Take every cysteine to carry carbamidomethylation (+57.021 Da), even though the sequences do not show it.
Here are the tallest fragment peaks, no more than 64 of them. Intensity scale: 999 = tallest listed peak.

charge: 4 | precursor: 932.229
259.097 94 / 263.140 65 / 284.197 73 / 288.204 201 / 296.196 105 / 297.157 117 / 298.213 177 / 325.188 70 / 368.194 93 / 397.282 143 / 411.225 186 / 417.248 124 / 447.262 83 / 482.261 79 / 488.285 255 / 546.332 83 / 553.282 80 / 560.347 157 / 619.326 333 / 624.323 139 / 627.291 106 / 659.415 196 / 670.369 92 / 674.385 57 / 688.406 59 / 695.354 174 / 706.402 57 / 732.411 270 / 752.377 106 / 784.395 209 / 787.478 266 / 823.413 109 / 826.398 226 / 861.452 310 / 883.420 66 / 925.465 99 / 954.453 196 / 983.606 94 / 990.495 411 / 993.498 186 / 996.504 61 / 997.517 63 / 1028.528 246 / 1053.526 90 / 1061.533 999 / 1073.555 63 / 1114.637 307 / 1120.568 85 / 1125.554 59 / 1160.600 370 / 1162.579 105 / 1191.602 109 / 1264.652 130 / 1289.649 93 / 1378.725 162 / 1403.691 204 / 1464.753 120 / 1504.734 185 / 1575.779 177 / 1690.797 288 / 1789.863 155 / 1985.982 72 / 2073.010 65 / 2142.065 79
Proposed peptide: LALVYVQPVMPAGAAMGAPVVDATNEVAEELMAEIR
Estimated probability: 99%
Modified residues: none | Calculated mass: 3724.8878 Da | Backbone bonds with an ion: 23 of 35 | Protein's organism: Streptomyces rimosus | Measured neutral mass: 3724.887 Da | Order not fixed by the main ion series: L1-L3, P8-V9, P11-A18, P19-V20, I35-R36
Assigned peaks: {"263.140": "VY internal", "284.197": "ALV internal", "288.204": "y2", "296.196": "PVV internal", "297.157": "PAGA internal", "298.213": "b3", "325.188": "VQP internal", "368.194": "PAGAA internal", "397.282": "b4", "411.225": "PVVD internal", "417.248": "y3", "447.262": "ALVY internal", "482.261": "PVVDA internal", "488.285": "y4", "553.282": "PVMPAG internal", "560.347": "b5", "619.326": "y5", "659.415": "b6", "732.411": "y6", "787.478": "b7", "861.452": "y7", "983.606": "b9", "990.495": "y8", "993.498": "y18(2+)", "1061.533": "y9", "1114.637": "b10", "1160.600": "y10", "1289.649": "y11", "1403.691": "y12", "1504.734": "y13", "1575.779": "y14", "1690.797": "y15", "1789.863": "y16", "1985.982": "y18"}

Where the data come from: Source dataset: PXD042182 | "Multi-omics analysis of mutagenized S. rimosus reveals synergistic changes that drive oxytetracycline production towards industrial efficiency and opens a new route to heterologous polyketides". The sample derives from Streptomyces rimosus subsp. rimosus. Sample details: material: cells. Digest: trypsin. For these measurements the instrument was Q Exactive HF. These are deconvoluted peaks, so an ion of higher charge, the precursor included, can appear at its 1+ m/z.